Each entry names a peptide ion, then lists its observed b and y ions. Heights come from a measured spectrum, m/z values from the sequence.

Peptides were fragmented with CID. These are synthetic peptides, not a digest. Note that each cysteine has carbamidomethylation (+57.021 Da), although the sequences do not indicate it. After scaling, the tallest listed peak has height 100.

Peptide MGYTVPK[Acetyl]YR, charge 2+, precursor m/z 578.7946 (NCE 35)
189.069;1% [b2], 338.182;2% [y2], 352.133;6% [b3],
403.232;1% [y6²⁺], 453.180;6% [b4], 484.764;5% [y7²⁺],
508.288;4% [y3], 552.249;35% [b5], 605.341;100% [y4],
704.409;12% [y5], 805.457;11% [y6], 819.407;1% [b7],
968.520;1% [y7], 982.470;2% [b8], 1025.542;2% [y8]

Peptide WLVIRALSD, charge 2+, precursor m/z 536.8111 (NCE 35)
221.077;21% [y2], 281.153;5% [y5²⁺], 300.171;52% [b2],
334.161;2% [y3], 370.234;1% [b6²⁺], 387.229;3% [y7²⁺],
399.239;14% [b3], 405.198;3% [y4], 426.776;4% [b7²⁺],
470.292;21% [b8²⁺], 512.323;4% [b4], 561.299;14% [y5],
668.424;8% [b5], 674.383;34% [y6], 739.461;5% [b6],
773.452;100% [y7], 852.545;48% [b7], 939.577;2% [b8]

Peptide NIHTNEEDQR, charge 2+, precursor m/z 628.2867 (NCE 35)
228.134;3% [b2], 303.178;77% [y2], 355.167;2% [b6²⁺],
365.193;15% [b3], 418.204;7% [y3], 446.194;2% [y7²⁺],
466.241;10% [b4], 514.723;100% [y8²⁺], 541.231;13% [b9²⁺],
547.247;10% [y4], 571.265;16% [y9²⁺], 580.284;10% [b5],
676.290;7% [y5], 709.326;8% [b6], 790.333;23% [y6],
838.369;5% [b7], 891.380;54% [y7], 953.396;72% [b8],
1028.439;21% [y8], 1081.454;8% [b9]

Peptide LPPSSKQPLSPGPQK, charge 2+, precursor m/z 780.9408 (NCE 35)
372.224;3% [y3], 395.229;1% [b4], 429.246;2% [y4],
482.261;2% [b5], 526.298;25% [y5], 595.332;3% [b12²⁺],
610.356;9% [b6], 613.330;11% [y6], 627.346;2% [y12²⁺],
675.872;36% [y13²⁺], 707.888;4% [b14²⁺], 724.399;100% [y14²⁺],
726.414;2% [y7], 738.414;15% [b7], 823.467;34% [y8],
835.467;1% [b8], 948.551;9% [b9], 951.526;10% [y9],
1035.583;24% [b10], 1079.621;8% [y10], 1166.653;5% [y11],
1189.658;3% [b12], 1253.685;10% [y12], 1350.738;40% [y13]

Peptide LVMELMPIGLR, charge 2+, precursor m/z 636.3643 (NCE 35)
213.160;7% [b2], 288.203;16% [y2], 344.200;3% [b3],
345.224;8% [y3], 458.309;3% [y4], 473.243;17% [b4],
530.288;58% [y9²⁺], 555.361;100% [y5], 579.822;2% [y10²⁺],
586.327;40% [b5], 686.402;69% [y6], 717.367;62% [b6],
799.486;33% [y7], 814.420;2% [b7], 927.504;6% [b8],
928.528;23% [y8], 984.526;13% [b9], 1059.569;36% [y9],
1097.610;4% [b10]

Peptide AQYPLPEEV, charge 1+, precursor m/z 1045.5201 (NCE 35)
363.166;2% [b3], 473.224;53% [y4], 573.303;15% [b5],
586.308;2% [y5], 683.361;100% [y6], 799.398;14% [b7],
846.424;45% [y7], 928.441;28% [b8]

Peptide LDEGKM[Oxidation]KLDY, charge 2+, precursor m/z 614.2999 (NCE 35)
182.081;1% [y1], 229.118;10% [b2], 297.108;10% [y2],
358.161;4% [b3], 410.192;13% [y3], 415.182;2% [b4],
435.723;4% [y7²⁺], 466.250;13% [b8²⁺], 500.244;40% [y8²⁺],
523.763;100% [b9²⁺], 538.287;4% [y4], 543.277;3% [b5],
557.758;16% [y9²⁺], 685.323;9% [y5], 690.313;3% [b6],
813.417;2% [y6], 818.408;13% [b7], 870.439;12% [y7],
931.492;12% [b8], 999.482;4% [y8], 1046.519;1% [b9],
1114.509;1% [y9]

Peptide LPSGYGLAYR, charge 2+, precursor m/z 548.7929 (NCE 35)
211.144;4% [b2], 290.166;1% [y5²⁺], 298.176;1% [b3],
338.182;3% [y2], 355.198;1% [b4], 371.698;2% [y6²⁺],
409.219;6% [y3], 443.725;2% [y8²⁺], 492.251;100% [y9²⁺],
518.261;5% [b5], 522.303;3% [y4], 575.282;1% [b6],
579.325;17% [y5], 688.366;2% [b7], 742.388;5% [y6],
759.404;1% [b8], 799.410;8% [y7], 886.442;26% [y8],
922.467;1% [b9], 983.495;4% [y9]

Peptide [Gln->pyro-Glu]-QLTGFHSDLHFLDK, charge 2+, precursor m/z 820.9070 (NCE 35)
262.140;8% [y2], 326.171;3% [b3], 375.224;10% [y3],
377.680;2% [b7²⁺], 383.193;7% [b4], 435.193;9% [b8²⁺],
444.235;2% [y7²⁺], 487.751;4% [y8²⁺], 522.292;19% [y4],
530.261;5% [b5], 556.280;19% [y9²⁺], 560.265;29% [b10²⁺],
629.814;8% [y10²⁺], 633.799;33% [b11²⁺], 658.325;11% [y11²⁺],
659.351;16% [y5], 667.320;23% [b6], 690.341;19% [b12²⁺],
708.849;25% [y12²⁺], 747.854;100% [b13²⁺], 754.352;15% [b7],
765.391;10% [y13²⁺], 772.435;45% [y6], 869.379;38% [b8],
887.462;17% [y7], 974.494;45% [y8], 982.463;24% [b9],
1111.553;31% [y9], 1119.522;27% [b10], 1258.621;3% [y10],
1266.590;17% [b11], 1315.643;1% [y11], 1379.674;16% [b12],
1494.701;13% [b13]

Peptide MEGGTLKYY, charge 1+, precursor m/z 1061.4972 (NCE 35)
345.145;2% [y2], 473.239;16% [y3], 476.181;3% [b5],
586.324;6% [y4], 589.265;14% [b6], 687.371;2% [y5],
717.360;24% [b7], 744.393;2% [y6], 801.414;25% [y7],
880.423;100% [b8], 930.457;2% [y8]

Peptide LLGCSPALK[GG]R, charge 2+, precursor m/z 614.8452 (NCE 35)
175.119;2% [y1], 227.175;12% [b2], 284.197;5% [b3],
349.719;8% [y5²⁺], 393.235;8% [y6²⁺], 417.257;19% [y2],
444.228;12% [b4], 473.250;16% [y7²⁺], 501.761;100% [y8²⁺],
527.789;2% [b9²⁺], 530.341;14% [y3], 531.260;11% [b5],
558.303;48% [y9²⁺], 601.378;6% [y4], 698.431;92% [y5],
699.349;26% [b7], 785.463;57% [y6], 812.433;7% [b8],
945.493;9% [y7], 1002.515;47% [y8], 1054.571;10% [b9]